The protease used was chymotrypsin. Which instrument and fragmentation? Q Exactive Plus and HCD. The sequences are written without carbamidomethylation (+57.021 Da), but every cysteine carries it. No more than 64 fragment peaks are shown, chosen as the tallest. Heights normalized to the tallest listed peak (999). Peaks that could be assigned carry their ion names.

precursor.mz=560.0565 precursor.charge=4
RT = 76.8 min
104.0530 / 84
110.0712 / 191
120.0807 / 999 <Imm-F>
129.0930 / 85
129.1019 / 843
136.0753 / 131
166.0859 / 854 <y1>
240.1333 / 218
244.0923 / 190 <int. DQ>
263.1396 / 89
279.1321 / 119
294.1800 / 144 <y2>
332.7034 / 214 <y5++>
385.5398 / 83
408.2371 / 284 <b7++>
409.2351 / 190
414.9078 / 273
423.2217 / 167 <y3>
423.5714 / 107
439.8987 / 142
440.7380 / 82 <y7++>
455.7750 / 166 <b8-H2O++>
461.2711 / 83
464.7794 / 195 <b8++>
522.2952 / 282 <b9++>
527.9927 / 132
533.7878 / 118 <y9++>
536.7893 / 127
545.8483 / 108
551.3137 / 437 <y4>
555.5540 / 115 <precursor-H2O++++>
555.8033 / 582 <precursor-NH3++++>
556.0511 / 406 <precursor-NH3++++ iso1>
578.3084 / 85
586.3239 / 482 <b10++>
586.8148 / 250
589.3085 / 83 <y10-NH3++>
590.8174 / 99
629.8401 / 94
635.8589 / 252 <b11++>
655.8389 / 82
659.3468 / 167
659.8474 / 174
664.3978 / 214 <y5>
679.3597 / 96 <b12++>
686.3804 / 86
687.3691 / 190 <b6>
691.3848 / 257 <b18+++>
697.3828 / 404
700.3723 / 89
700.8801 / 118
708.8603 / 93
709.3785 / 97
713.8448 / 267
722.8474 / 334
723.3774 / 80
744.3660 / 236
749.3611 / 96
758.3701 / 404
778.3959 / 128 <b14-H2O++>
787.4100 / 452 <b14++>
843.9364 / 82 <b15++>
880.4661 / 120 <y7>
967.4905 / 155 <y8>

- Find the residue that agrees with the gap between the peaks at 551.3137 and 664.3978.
  Taking the difference yields 113.0841, in agreement with leucine or isoleucine (L/I), residue mass 113.0841.

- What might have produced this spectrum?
  ISRSKDKLDQVSSEIKEKF (prob. 99%)

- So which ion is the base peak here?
  The ion Imm-F gives the peak at m/z 120.0807; it corresponds to the immonium ion of phenylalanine.

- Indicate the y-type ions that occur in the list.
  y1, y2, y3, y4, y5, y7, y8 and y9.